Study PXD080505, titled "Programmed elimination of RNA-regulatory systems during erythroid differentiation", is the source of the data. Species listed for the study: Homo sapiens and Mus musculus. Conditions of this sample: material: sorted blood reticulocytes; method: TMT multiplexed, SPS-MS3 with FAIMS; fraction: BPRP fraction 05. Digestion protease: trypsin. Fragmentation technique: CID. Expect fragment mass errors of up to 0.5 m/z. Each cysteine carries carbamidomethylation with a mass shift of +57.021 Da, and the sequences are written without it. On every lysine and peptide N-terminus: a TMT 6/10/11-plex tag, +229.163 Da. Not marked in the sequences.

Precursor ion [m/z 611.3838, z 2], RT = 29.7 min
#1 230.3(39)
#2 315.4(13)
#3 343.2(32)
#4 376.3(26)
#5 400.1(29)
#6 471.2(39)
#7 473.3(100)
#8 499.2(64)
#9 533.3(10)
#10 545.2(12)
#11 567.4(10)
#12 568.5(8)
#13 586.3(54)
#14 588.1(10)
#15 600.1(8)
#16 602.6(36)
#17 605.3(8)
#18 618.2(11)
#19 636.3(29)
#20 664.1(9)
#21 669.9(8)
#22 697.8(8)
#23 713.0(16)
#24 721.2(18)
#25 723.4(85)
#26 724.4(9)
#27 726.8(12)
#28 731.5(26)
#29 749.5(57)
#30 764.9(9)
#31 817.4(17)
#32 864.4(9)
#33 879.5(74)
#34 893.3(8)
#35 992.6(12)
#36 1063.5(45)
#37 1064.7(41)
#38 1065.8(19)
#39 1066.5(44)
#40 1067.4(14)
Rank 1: LGVSYPK 0.99
PTMs: only the fixed ones | Elemental formula: C52[13C]8H98N10[15N]2O14 | Calculated mass: 1220.7535 Da | Bond coverage: 6 of 6 | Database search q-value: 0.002 | From protein: UDP-N-acetylhexosamine pyrophosphorylase (Uap1, Q91YN5) | Location: 116-122 | Protein's organism: Mus musculus
Matched peaks: y2 at 473.3; y4 at 723.4; y6 at 879.5; b5 at 749.5; b4 at 586.3; precursor-H2O++ at 602.6; b1 at 343.2; b2 at 400.1; y3 at 636.3; y1 at 376.3; a1 at 315.4; y4 iso1 at 724.4